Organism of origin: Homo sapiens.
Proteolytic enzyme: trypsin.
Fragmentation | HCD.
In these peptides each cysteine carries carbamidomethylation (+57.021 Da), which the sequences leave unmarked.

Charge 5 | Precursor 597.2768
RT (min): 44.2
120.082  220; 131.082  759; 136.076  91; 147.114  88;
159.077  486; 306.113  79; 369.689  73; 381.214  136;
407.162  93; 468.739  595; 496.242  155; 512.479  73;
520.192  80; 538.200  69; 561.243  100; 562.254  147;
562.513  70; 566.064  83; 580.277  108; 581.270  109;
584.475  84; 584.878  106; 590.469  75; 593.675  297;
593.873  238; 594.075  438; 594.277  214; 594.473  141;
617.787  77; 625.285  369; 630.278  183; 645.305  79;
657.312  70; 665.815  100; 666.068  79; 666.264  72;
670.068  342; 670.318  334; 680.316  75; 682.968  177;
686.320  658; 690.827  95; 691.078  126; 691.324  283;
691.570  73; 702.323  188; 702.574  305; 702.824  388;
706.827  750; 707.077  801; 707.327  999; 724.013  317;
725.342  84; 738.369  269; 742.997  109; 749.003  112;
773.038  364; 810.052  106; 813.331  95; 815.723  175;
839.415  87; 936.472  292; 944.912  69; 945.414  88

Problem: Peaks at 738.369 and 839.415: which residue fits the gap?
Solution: The match is threonine (T): gap 101.046, residue mass 101.048.

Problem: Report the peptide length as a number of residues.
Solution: It has 25 residues.

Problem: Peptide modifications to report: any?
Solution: Yes, the peptide bears oxidation on M3.

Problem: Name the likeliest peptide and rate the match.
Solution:
- SAM(+15.99)TMQFISHRFPEDHDPTIEDAYK, probability 95%
- SAMTM(+15.99)QFISHRFPEDHDPTIEDAYK, probability 5%
Same sequence; the site is what is uncertain.

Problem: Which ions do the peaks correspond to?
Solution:
mz,ion
131.08,a2
686.32,y17^3
468.74,y8^2
159.08,b2
594.08,prec-NH3^5+i
625.29,y5
773.04,y19^3
724.01,y18^3
593.68,prec-H2O^5
936.47,y8
738.37,y6
593.87,prec-NH3^5
120.08,immonium F
594.28,prec-NH3^5+2i
682.97,b17^3
815.72,y20^3
496.24,y4
594.47,prec-NH3^5+3i
381.21,y3
749.00,b19^3
813.33,b7
407.16,b4
136.08,immonium Y
147.11,y1
839.42,y7
584.48,prec-CH4SO^5
520.19,b5-H2O
306.11,b3
369.69,y6^2
666.26,b6
657.31,y16^3
538.20,b5

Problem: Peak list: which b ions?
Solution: b2, b3, b4, b5, b6, b7, b17 and b19.